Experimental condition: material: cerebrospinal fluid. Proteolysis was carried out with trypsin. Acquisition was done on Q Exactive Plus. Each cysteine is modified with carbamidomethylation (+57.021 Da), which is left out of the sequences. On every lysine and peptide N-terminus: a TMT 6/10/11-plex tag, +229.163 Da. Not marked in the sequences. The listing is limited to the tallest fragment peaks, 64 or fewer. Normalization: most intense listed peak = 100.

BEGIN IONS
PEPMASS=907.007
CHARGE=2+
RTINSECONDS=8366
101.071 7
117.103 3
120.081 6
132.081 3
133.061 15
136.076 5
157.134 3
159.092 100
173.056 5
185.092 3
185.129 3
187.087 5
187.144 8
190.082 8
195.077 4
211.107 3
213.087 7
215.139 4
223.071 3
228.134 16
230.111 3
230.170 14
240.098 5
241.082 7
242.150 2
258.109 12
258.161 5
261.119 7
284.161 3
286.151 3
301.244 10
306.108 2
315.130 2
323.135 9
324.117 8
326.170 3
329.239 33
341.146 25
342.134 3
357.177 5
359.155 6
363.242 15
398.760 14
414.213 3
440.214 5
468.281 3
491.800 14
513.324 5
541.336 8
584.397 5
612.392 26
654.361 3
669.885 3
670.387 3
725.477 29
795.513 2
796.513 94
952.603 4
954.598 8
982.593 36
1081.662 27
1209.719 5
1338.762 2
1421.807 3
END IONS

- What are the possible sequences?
  VPSVLAWVQETIAGN - very strong, 99%

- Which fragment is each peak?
  y1	133.061
y2	190.082
y3	261.119
b1	329.239
b3	513.324
b4	612.392
b5	725.477
b6	796.513
b7	982.593
b8	1081.662
b9	1209.719
b10	1338.762
y2-NH3	173.056
y4-NH3	357.177
b11-H2O	1421.807
a1	301.244
a4	584.397
a7	954.598
LA-CO internal	157.134
PS internal	185.092
LA internal	185.129
TI-CO internal	187.144
TI internal	215.139
VQ internal	228.134
QE-H2O internal	240.098
IAG internal	242.150
QE internal	258.109
PSV internal	284.161
QET-H2O internal	341.146
QET internal	359.155
WVQ internal	414.213
PSVLA internal	468.281
PSVLAW internal	654.361
Q immonium	101.071
W immonium	159.092
cleaved tag	230.170

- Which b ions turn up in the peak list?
  b1, b3, b4, b5, b6, b7, b8, b9 and b10.

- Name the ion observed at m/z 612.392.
  What appears at m/z 612.392 is b4, namely the first 4 residues (VPSV), charge 1+.

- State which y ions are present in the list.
  y1, y2 and y3.

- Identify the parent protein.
  Haptoglobin (HP, P19006), residues 315 to 329; it is shared, with other genes numbering 2.